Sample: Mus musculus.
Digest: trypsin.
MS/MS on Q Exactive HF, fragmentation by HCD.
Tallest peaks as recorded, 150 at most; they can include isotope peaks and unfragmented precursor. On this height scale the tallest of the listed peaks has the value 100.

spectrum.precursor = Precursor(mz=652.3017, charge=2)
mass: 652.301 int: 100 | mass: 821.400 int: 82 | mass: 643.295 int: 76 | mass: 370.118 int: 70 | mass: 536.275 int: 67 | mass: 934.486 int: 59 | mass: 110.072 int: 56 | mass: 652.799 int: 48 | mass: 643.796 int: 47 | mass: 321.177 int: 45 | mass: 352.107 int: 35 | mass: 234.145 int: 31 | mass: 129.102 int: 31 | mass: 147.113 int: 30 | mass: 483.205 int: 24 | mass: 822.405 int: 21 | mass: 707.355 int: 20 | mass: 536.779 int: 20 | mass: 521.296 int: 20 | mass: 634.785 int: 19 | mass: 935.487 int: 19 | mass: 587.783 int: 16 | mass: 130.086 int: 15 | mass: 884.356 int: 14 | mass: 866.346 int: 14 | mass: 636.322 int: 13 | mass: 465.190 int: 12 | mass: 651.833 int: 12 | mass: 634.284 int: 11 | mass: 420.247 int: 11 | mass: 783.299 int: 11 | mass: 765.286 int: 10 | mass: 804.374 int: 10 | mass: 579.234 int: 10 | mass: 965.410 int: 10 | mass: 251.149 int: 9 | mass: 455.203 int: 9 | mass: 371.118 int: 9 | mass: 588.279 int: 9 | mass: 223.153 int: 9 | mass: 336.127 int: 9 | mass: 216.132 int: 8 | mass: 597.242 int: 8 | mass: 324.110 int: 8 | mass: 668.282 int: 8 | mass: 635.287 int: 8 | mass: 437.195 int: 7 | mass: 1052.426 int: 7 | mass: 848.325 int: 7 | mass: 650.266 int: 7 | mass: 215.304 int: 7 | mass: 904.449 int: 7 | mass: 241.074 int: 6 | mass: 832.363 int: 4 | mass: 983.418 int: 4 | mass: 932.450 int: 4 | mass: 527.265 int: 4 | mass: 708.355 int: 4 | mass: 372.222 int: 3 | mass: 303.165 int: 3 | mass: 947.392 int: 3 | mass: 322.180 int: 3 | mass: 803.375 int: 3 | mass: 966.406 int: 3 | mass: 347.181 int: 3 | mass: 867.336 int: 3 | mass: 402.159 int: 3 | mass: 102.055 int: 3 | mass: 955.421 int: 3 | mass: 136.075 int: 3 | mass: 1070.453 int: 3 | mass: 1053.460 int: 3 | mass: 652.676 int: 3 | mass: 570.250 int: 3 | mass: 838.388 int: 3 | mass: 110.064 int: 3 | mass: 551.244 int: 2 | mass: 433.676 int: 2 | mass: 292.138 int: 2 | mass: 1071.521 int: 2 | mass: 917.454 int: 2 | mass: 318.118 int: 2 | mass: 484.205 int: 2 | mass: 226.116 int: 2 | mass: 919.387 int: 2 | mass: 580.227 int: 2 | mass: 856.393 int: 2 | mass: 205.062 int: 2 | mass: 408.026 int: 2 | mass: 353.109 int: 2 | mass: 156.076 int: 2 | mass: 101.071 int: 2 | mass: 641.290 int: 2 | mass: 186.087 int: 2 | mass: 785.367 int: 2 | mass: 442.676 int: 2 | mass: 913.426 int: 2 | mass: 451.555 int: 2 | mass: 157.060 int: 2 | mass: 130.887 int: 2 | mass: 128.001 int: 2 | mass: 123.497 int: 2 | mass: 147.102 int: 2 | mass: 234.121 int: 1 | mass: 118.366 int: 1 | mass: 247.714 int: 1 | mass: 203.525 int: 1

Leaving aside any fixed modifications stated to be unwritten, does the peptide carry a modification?
No, nothing to report.

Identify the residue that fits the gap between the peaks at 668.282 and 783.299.
Taking the difference yields 115.017, in agreement with aspartate (D), residue mass 115.027.

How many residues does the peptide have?
Length: 12 residues.

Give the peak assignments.
* 102.055 = a1
* 110.072 = imm. H
* 129.102 = y1-H2O
* 130.086 = y1-NH3
* 147.113 = y1
* 186.087 = int NA
* 205.062 = a2
* 216.132 = y2-H2O
* 223.153 = int HL-CO
* 234.145 = y2
* 241.074 = int CH
* 251.149 = int HL
* 303.165 = y3-H2O
* 321.177 = y3
* 322.180 = y3 M+1
* 352.107 = b3-H2O
* 353.109 = b3-H2O M+1
* 370.118 = b3
* 371.118 = b3 M+1
* 402.159 = int NADT
* 420.247 = y4
* 433.676 = b8-H2O^2
* 442.676 = b8^2
* 455.203 = a4
* 465.190 = b4-H2O
* 483.205 = b4
* 484.205 = b4 M+1
* 521.296 = y5
* 527.265 = y10-H2O^2
* 536.275 = y10^2
* 536.779 = y10^2 M+1
* 570.250 = b11-H2O^2
* 579.234 = b5-H2O
* 580.227 = b5-NH3
* 587.783 = y11^2
* 597.242 = b5
* 636.322 = y6
* 643.295 = parent-H2O^2
* 643.796 = parent-H2O^2 M+1
* 650.266 = b6-H2O
* 652.301 = parent^2
* 652.799 = parent^2 M+1
* 668.282 = b6
* 707.355 = y7
* 708.355 = y7 M+1
* 765.286 = b7-H2O
* 783.299 = b7
* 803.375 = y8-H2O
* 804.374 = y8-NH3
* 821.400 = y8
* 822.405 = y8 M+1
* 866.346 = b8-H2O
* 867.336 = b8-NH3
* 884.356 = b8
* 917.454 = y9-NH3
* 934.486 = y9
* 935.487 = y9 M+1
* 965.410 = b9-H2O
* 966.406 = b9-H2O M+1
* 983.418 = b9
* 1070.453 = b10

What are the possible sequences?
{"ECHLNADTVSSK": "99%"}

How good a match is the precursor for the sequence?
The deviation from the calculated m/z of 652.3010 is +1.1 ppm.

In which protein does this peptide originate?
AP-2 complex subunit beta (Ap2b1, Q9DBG3), residues 856 to 867.